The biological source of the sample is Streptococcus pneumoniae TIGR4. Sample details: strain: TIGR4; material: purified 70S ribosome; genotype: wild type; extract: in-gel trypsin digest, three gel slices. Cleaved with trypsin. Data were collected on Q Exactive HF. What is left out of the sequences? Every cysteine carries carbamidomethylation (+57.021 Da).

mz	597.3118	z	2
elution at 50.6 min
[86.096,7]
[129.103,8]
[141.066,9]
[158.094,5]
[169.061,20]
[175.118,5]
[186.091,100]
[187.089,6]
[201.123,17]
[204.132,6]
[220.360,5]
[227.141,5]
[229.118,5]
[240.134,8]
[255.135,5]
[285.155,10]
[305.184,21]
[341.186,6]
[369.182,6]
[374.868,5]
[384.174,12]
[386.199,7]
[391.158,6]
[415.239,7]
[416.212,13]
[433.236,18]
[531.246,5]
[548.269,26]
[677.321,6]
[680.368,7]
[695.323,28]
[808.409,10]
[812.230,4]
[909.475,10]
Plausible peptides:
1. ANVTLFDQTGK, confident
Mass error: +0.2 ppm; Explained intensity: 79%; Cleavages seen: 8 of 10; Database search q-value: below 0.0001; From protein: Large ribosomal subunit protein uL4 (rplD, Q97SV4); Organism: Streptococcus pneumoniae; Neutral mass: 1192.609 Da
Ions assigned:
  186.091 b2
  695.323 y6
  548.269 y5
  305.184 y3
  169.061 b2-NH3
  433.236 y4
  201.123 internal-VT
  416.212 y4-NH3
  285.155 b3
  808.409 y7
  909.475 y8
  129.103 y1-H2O
  86.096 immonium L/I
  386.199 b4
  204.132 y2
  369.182 b4-NH3
  677.321 y6-H2O
  391.158 internal-FDQ
  531.246 y5-NH3
  158.094 a2